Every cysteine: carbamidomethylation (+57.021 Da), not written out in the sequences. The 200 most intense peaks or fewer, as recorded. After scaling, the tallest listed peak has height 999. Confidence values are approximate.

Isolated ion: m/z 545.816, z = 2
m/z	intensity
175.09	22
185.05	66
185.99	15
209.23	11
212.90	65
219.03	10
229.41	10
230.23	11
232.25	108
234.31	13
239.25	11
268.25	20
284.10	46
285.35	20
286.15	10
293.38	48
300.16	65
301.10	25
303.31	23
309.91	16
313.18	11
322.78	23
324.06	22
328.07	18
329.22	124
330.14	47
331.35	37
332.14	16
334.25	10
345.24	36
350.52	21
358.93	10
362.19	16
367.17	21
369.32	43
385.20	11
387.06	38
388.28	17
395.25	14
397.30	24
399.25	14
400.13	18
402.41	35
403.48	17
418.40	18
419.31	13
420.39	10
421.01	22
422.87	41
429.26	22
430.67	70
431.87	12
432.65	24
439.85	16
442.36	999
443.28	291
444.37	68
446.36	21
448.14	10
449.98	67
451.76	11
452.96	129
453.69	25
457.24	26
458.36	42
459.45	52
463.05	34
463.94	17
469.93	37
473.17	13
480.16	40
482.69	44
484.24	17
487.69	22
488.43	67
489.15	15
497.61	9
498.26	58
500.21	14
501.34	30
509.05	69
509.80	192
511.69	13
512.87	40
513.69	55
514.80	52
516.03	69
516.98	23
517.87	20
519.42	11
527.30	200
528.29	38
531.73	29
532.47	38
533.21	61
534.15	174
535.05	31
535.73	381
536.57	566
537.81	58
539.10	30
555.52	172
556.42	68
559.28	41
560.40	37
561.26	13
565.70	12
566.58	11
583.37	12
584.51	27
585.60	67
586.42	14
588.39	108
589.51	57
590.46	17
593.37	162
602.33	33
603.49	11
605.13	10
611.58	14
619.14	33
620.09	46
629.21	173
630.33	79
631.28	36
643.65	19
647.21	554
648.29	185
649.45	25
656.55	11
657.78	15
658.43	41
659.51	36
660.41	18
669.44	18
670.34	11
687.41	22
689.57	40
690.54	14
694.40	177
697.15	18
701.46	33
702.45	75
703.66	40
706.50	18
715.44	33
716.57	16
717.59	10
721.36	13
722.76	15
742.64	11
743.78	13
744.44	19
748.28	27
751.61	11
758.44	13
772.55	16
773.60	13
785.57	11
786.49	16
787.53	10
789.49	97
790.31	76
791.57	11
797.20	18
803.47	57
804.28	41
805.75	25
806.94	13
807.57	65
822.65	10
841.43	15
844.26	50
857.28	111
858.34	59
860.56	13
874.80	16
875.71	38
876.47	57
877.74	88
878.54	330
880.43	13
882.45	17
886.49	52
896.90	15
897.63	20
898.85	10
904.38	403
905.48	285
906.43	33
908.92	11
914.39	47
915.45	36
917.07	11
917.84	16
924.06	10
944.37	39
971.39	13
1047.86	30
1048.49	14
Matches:
  IVALTGEIM(ox)K: 95%
Modified residues: oxidation on M9
Chemical formula: C48H87N11O15S
Fragment annotation: precursor-H2O++ (536.57) | y8 (878.54) | y6 (694.40) | b6 (555.52) | y5 (593.37) | y7-H2O (789.49) | b6 M+1 (556.42) | y7 (807.57) | a4 (369.32) | b4 (397.30)

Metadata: Species in the dataset: Acetobacterium wieringae and Anaerotignum neopropionicum DSM 3847. Experimental condition: strain: Acetobacterium wieringae strain JM + Anaerotignum neopropionicum DSM 3847; material: cell pellet; treatment: carbon monoxide with 20 mM acetate; medium: basal medium with 1 mM formate, 0.1 g/L yeast extract, 20 mM acetate, CO/N2/CO2 (50:30:20) headspace; time: day 4; extract: SDS lysate, in-gel trypsin digest; fraction: gel slice 1. Proteolysis was carried out with trypsin. Mass spectrometer: LTQ Orbitrap. Fragmentation method: CID. MS2 resolution: low (0.5 m/z tolerance).